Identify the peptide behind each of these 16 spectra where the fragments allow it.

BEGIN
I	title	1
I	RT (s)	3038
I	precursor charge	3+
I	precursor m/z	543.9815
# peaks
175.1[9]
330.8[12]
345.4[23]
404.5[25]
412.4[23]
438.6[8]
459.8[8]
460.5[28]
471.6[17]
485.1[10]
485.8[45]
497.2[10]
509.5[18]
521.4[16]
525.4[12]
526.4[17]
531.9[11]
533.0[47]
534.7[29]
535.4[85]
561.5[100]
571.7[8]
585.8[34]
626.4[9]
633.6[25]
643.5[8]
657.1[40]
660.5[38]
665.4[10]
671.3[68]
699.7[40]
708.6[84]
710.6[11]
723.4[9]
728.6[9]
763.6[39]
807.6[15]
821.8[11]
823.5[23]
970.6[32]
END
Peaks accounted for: 175.1: y1 +R; 345.4: y3 +GL; 460.5: y4 +D; 561.5: y5 +T; 660.5: y6 +V; 330.8: y6(2+); 807.6: y7 +F; 404.5: y7(2+); 708.6: y12(2+); 710.6: b6; 823.5: b7 +L; 412.4: b7(2+); 970.6: b8 +F; 485.8: b8(2+); 535.4: b9(2+) +V; 585.8: b10(2+) +T; 728.6: b13(2+) +DGL; 643.5: b11(2+) or y6-NH3
Rank 1: TLQ(+0.98)RPILFVTDGLR - good

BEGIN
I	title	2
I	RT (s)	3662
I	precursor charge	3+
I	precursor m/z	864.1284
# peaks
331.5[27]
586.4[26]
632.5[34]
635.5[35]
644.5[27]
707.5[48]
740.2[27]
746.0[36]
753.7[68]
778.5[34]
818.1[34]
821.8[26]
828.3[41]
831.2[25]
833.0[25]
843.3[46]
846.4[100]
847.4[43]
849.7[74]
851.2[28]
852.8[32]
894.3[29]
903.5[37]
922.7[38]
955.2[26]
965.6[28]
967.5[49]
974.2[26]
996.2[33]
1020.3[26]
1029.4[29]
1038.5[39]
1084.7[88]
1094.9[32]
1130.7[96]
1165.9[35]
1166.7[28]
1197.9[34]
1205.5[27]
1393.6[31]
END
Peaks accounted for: 331.5: y3 +ALK; 644.5: y6 +ELA; 828.3: y8 +AL; 1084.7: y10 +QQ; 1197.9: y11 +I; 707.5: y13(2+) +SE; 967.5: b10; 1393.6: b14; 753.7: b15(2+) +I; 818.1: b16(2+) +Q; 1038.5: b20(2+); 1094.9: b21(2+) +L; 1130.7: b22(2+) +A; 1165.9: b23(2+) +A; 974.2: b19(2+) or y18(2+)
Rank 1: LGVGE(+14.02)SSHGEPISEIQQALELAALK - tentative; alternatively LGVGESSHGE(+14.02)PISEIQQALELAALK - speculative
Too few site-determining ions to place the modification firmly.

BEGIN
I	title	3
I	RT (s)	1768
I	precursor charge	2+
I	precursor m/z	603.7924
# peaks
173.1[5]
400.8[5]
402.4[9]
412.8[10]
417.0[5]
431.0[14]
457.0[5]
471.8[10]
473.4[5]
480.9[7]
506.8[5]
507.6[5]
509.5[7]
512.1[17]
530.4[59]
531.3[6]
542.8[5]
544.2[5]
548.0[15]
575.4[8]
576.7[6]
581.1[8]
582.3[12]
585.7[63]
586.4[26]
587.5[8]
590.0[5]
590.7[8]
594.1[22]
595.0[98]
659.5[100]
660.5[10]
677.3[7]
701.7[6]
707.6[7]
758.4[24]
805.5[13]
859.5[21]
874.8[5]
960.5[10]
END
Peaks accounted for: 402.4: y3 +LNR; 473.4: y4 +A; 530.4: y5 +G; 659.5: y6 +Q(+0.98); 758.4: y7 +V; 859.5: y8 +T; 960.5: y9 +T; 480.9: y9(2+); 677.3: b6; 805.5: b8 +GA; 471.8: y9-H2O(2+); 595.0: parent-H2O(2+); 660.5: y6 13C
Rank 1: MDTTVQ(+0.98)GALNR - firm

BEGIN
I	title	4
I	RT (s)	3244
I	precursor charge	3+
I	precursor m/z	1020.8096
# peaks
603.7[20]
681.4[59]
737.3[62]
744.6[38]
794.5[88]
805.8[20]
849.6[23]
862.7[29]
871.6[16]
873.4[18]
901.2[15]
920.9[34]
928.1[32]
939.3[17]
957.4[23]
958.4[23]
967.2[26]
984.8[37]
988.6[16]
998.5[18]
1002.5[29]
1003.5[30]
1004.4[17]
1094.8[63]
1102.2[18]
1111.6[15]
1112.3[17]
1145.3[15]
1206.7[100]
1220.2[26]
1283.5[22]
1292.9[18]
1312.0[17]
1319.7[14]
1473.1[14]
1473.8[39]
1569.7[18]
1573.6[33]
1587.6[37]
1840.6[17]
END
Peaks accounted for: 681.4: y6; 1206.7: y11; 1319.7: y12 +L; 1102.2: y20(2+); 871.6: b17(2+); 928.1: b18(2+) +L; 849.6: y16-H2O(2+); 862.7: b17-H2O(2+); 737.3: b14(2+) or y14(2+); 794.5: y7 or y15(2+); 1473.8: y14 or b14; 1587.6: b15 or y15
Rank 1: LSGEDADGLLC(+71.04)EAQNPGLPSEVITC(+57.02)GESK - speculative

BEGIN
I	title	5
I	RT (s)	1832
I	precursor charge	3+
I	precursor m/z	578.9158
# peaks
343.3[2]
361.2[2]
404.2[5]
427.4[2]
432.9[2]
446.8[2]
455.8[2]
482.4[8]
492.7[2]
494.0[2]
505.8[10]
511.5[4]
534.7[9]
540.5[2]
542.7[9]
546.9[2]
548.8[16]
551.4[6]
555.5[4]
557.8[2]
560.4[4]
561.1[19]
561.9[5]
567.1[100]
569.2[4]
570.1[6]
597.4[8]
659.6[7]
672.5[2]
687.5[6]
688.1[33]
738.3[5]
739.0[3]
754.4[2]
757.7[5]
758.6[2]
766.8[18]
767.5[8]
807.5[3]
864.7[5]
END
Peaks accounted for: 597.4: y4; 807.5: y6 +PI; 864.7: y7 +G; 659.6: y11(2+); 688.1: y12(2+) +G; 766.8: y14(2+) +GT; 361.2: b4; 570.1: b12(2+); 343.3: b4-H2O; 560.4: b6-H2O; 754.4: b8-H2O; 561.1: b12-H2O(2+) or b6-NH3
Rank 1: N(+0.98)SGTGC(+57.02)GHVGPIN(+0.98)C(+57.02)FR - good

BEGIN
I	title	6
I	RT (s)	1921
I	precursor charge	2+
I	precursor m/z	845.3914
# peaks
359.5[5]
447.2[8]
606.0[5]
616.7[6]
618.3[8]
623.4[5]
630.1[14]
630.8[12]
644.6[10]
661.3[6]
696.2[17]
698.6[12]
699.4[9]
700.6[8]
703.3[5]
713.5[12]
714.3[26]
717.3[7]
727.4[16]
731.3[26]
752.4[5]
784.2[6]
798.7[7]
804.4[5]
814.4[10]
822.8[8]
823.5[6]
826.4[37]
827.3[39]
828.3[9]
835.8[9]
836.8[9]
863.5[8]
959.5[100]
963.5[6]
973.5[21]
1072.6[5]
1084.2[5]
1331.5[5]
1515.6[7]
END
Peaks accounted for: none
Rank 1: unknown

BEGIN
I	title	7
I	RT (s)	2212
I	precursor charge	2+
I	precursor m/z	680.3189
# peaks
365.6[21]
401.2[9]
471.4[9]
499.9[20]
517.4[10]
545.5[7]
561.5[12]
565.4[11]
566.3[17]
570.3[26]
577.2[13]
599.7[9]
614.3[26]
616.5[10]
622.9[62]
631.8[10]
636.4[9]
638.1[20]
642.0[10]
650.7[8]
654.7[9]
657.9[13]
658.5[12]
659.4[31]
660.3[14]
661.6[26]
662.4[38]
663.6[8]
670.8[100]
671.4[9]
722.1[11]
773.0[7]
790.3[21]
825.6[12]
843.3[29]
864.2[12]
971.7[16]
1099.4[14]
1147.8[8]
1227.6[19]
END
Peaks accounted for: 517.4: y4; 790.3: y6 +IC(+57.02); 471.4: b6; 570.3: b7 +V; 843.3: b9 +IC(+57.02); 1099.4: b11 +QQ; 1227.6: b12 +Q; 659.4: y5-H2O; 671.4: parent-H2O(2+); 660.3: y5-H2O 13C
Rank 1: AGGLGDVIC(+57.02)QQQN - firm
Specificity: one end was not made by the enzyme

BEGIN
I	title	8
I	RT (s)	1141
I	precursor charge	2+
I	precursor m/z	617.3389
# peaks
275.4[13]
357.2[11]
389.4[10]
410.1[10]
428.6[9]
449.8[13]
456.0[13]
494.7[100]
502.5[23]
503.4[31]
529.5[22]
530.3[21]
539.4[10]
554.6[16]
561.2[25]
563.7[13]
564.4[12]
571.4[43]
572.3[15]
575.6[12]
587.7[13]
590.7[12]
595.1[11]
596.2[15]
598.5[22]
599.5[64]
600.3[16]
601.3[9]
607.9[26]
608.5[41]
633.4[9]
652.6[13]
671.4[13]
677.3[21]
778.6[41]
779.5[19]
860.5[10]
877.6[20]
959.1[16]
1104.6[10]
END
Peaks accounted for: 275.4: y2 +KK; 564.4: y5 +SSD; 677.3: y6 +L; 778.6: y7 +T; 877.6: y8 +V; 503.4: y9(2+) +Q; 561.2: y10(2+) +N(+0.98); 357.2: b3 +IN(+0.98)Q; 860.5: y8-NH3; 539.4: b5-H2O; 608.5: parent-H2O(2+); 779.5: y7 13C
Rank 1: IN(+0.98)QVTLSSDKK - good; alternatively INQ(+0.98)VTLSSDKK - speculative
Too few site-determining ions to place the modification firmly.

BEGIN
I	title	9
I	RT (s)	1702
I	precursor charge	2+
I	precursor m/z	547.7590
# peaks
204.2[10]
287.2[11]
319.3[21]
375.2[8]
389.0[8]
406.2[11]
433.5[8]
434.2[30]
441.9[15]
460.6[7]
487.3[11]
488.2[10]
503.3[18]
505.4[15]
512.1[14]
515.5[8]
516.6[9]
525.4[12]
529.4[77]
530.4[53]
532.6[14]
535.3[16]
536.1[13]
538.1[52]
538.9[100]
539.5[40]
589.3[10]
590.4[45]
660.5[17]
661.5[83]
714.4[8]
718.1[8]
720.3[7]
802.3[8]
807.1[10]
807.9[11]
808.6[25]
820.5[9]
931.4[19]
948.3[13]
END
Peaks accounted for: 503.3: y4; 590.4: y5 +S; 661.5: y6 +A; 808.6: y7 +F; 287.2: b3 +DGN; 434.2: b4 +F; 505.4: b5 +A; 820.5: b8 +SN(+0.98)L; 948.3: b9 +Q; 487.3: b5-H2O; 802.3: b8-H2O; 931.4: b9-NH3; 406.2: a4; 538.9: parent-H2O(2+)
Rank 1: DGNFASN(+0.98)LQK - tentative; alternatively DGNFASNLQ(+0.98)K - speculative
Too few site-determining ions to place the modification firmly.

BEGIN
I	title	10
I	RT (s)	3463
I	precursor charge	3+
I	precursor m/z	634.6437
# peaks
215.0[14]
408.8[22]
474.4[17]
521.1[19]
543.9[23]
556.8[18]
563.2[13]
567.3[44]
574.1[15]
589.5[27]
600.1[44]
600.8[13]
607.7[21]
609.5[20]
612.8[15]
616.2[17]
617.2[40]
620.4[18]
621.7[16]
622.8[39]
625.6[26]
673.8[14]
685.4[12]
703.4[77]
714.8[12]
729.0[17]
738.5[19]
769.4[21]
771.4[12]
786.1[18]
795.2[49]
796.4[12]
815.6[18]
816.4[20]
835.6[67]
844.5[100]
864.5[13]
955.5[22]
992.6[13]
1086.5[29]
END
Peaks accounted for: 703.4: y7; 816.4: y8 +L; 408.8: y8(2+); 474.4: y9(2+) +M; 567.3: y10(2+) +W; 617.2: y11(2+) +V; 673.8: y12(2+) +N; 738.5: y13(2+) +E; 795.2: y14(2+) +I; 844.5: y15(2+) +V; 215.0: b2 +DV; 769.4: b7; 955.5: b8 +W; 1086.5: b9 +M; 543.9: b9(2+); 600.1: b10(2+) +L; 864.5: b16(2+); 786.1: y14-H2O(2+); 835.6: y15-H2O(2+)
Rank 1: DVVIENVWMLNGNN(+0.98)GAR - tentative; alternatively DVVIENVWMLN(+0.98)GNNGAR - speculative; alternatively DVVIENVWMLNGN(+0.98)NGAR - speculative
Too few site-determining ions to place the modification firmly.

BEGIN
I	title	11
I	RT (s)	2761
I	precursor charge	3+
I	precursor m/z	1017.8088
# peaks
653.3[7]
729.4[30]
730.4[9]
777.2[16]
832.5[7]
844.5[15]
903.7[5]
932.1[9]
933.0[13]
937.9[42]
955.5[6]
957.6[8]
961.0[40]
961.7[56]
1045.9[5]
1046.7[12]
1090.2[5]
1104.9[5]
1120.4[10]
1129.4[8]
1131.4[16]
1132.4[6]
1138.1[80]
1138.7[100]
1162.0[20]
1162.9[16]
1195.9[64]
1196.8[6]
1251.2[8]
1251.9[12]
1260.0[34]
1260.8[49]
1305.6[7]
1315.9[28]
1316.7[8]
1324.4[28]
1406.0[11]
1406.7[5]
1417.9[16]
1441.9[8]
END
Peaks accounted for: 729.4: y7; 844.5: y8 +D; 1120.4: y10 +YI; 1305.6: y12 +GK; 653.3: y12(2+); 832.5: y15(2+) +NED; 903.7: y16(2+) +E(+14.02); 961.0: y18(2+) +GG; 1045.9: y20(2+) +GL; 1138.1: y22(2+) +PS; 1195.9: y23(2+) +D; 1260.0: y24(2+) +E; 1324.4: y25(2+) +Q; 1406.0: y26(2+) +Y; 937.9: y26(3+); 777.2: b7; 1131.4: b11; 1104.9: b21(2+); 1162.0: b22(2+) +D; 1417.9: b27(2+); 1251.2: y24-H2O(2+); 730.4: y7 13C; 1132.4: b11 13C
Rank 1: GIAYQEDPSGLGGE(+14.02)NEDGKYIDPLADDAK - tentative; alternatively GIAYQEDPSGLGGENE(+14.02)DGKYIDPLADDAK - speculative; alternatively GIAYQEDPSGLGGENED(+14.02)GKYIDPLADDAK - speculative
Too few site-determining ions to place the modification firmly.

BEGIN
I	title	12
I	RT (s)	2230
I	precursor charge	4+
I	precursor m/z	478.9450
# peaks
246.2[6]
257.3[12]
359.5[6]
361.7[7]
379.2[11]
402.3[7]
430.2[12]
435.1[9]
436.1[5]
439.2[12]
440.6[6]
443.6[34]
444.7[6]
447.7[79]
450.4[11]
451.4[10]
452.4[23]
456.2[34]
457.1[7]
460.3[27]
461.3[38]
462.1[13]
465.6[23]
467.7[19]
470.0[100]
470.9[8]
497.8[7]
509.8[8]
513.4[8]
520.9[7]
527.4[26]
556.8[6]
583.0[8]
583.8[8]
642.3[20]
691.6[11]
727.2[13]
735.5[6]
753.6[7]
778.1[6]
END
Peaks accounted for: none
Rank 1: not identified

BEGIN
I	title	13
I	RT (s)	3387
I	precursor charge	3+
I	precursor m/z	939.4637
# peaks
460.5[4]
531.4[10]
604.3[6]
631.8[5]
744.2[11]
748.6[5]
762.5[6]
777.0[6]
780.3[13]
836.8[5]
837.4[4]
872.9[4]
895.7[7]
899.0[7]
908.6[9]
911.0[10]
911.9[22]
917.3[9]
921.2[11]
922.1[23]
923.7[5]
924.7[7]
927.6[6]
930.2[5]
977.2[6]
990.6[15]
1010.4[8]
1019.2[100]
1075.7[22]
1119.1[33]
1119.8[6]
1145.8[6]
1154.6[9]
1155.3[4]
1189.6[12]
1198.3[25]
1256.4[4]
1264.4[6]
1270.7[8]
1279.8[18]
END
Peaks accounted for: none
Rank 1: no peptide assigned

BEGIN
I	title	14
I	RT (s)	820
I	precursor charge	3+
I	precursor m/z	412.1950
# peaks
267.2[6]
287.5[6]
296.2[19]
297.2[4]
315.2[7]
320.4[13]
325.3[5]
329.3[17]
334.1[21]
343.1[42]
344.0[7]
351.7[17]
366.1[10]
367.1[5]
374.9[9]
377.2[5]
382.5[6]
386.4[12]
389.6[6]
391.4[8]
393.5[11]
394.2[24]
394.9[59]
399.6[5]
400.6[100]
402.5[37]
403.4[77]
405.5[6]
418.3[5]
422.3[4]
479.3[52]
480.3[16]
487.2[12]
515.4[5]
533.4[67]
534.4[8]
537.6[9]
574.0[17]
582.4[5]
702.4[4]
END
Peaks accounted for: 418.3: y4; 533.4: y5 +N(+0.98); 267.2: y5(2+); 374.9: y7(2+) +SQ; 582.4: y10(2+) +YHD; 487.2: b4; 702.4: b6 +SQ; 351.7: b6(2+); 479.3: b9-H2O(2+); 574.0: b5 or y10-NH3(2+); 534.4: y5 13C
Rank 1: AYHDSQN(+0.98)GTLK - good

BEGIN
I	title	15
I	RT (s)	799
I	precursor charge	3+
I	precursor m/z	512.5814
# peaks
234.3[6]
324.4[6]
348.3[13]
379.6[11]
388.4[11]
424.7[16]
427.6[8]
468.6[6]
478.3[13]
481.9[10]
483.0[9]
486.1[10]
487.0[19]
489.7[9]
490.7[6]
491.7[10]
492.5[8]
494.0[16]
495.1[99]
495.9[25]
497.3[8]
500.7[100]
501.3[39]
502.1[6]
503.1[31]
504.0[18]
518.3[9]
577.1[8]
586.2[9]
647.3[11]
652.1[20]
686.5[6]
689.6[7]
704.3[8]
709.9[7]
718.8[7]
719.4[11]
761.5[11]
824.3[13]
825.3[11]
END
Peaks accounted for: 234.3: y2 +SK; 348.3: y3 +N; 518.3: y5 +GI; 647.3: y6 +Q(+0.98); 324.4: y6(2+); 704.3: y7 +G; 761.5: y8 +G; 424.7: y9(2+) +S; 481.9: y10(2+) +N; 718.8: y15(2+); 388.4: b8(2+); 652.1: b14(2+); 709.9: y15-H2O(2+); 500.7: b11-H2O(2+)
Rank 1: VDKGSSNSGGQ(+0.98)GINSK - good
From protein: Secreted beta-glucosidase sun1 like protein (HYQ45_017778, A0A8I2Z3C3)

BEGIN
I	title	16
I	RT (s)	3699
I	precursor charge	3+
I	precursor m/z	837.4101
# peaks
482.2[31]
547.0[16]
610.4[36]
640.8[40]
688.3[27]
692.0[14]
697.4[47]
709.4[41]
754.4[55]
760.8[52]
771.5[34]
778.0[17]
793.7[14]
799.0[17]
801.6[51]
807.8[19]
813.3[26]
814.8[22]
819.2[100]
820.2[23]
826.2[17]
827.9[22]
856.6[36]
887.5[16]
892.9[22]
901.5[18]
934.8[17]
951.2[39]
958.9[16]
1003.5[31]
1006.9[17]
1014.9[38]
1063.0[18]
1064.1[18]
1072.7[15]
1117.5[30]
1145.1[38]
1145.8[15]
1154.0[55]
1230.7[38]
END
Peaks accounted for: 482.2: y4; 610.4: y5 +Q; 709.4: y6 +V; 856.6: y7 +F; 1003.5: y8 +F; 1117.5: y9 +N; 1230.7: y10 +I; 771.5: y20(3+); 640.8: b12(2+); 697.4: b13(2+) +I; 754.4: b14(2+) +N; 827.9: b15(2+) +F; 901.5: b16(2+) +F; 951.2: b17(2+) +V; 1072.7: b19(2+) +QD; 1154.0: b20(2+) +Y; 688.3: b13-H2O(2+); 819.2: b15-H2O(2+)
Rank 1: VVQHN(+0.98)GC(+57.02)GTVNIINFFVQDYGK - fair; alternatively VVQ(+0.98)HNGC(+57.02)GTVNIINFFVQDYGK - speculative; alternatively VVQHNGC(+57.02)GTVN(+0.98)IINFFVQDYGK - speculative
Too few site-determining ions to place the modification firmly.

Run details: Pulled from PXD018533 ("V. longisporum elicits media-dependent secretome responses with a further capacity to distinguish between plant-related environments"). The sample is from Verticillium longisporum. Sample details: strain: Vl43; material: culture supernatant (exoproteome); medium: simulated xylem medium; time: 4 days in test medium after 4 days pre-culture. Cleaved with trypsin. Instrument: LTQ Orbitrap Velos (fragmentation by CID). The fragment scans are low resolution (about ±0.5 m/z).